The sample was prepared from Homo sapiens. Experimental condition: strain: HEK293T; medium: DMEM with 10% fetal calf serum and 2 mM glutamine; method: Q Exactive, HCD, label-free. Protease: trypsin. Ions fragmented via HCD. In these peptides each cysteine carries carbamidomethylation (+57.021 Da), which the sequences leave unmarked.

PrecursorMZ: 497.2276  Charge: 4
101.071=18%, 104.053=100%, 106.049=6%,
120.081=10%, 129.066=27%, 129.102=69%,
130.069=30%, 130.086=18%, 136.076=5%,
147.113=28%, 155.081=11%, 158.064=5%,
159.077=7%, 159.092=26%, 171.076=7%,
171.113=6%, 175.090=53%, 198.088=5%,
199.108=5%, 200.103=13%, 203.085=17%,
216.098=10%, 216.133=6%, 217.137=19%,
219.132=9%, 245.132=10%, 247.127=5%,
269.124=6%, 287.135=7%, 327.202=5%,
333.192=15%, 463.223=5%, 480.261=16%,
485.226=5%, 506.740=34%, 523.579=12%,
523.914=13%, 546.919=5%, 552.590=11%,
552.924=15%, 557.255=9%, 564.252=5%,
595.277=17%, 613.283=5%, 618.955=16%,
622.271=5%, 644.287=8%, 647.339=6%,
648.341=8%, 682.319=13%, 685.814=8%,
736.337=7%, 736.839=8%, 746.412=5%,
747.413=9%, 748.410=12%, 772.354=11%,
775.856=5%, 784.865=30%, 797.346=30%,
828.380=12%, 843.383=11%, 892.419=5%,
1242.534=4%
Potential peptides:
1. MAGASPTKDDSKDSDFWK (99%)
Monoisotopic mass: 1984.8837 Da
Precursor neutral mass: 1984.881 Da
Order taken from the database: G3-A4, S14-D15
Fragment matches:
101.071: int AG-CO
104.053: imm M
120.081: imm F
129.066: int AG
129.102: y1-H2O
130.086: y1-NH3
147.113: y1
159.077: int AS
159.092: imm W
171.113: int PT-CO
175.090: a2
198.088: int GAS-H2O
199.108: int PT
200.103: int AGA
203.085: b2
216.098: int GAS
216.133: int SK
287.135: int AGAS
327.202: int PTK
333.192: y2
463.223: y7^2
480.261: y3
506.740: y8^2
523.579: y13^3
523.914: y13^3 iso1
552.590: y14^3
552.924: y14^3 iso1
557.255: int PTKDD
564.252: y9^2
618.955: y17^3
644.287: int PTKDDS
682.319: y5
685.814: y11^2
736.337: y12^2
736.839: y12^2 iso1
775.856: y13-H2O^2
784.865: y13^2
797.346: y6
828.380: y14^2
1242.534: y10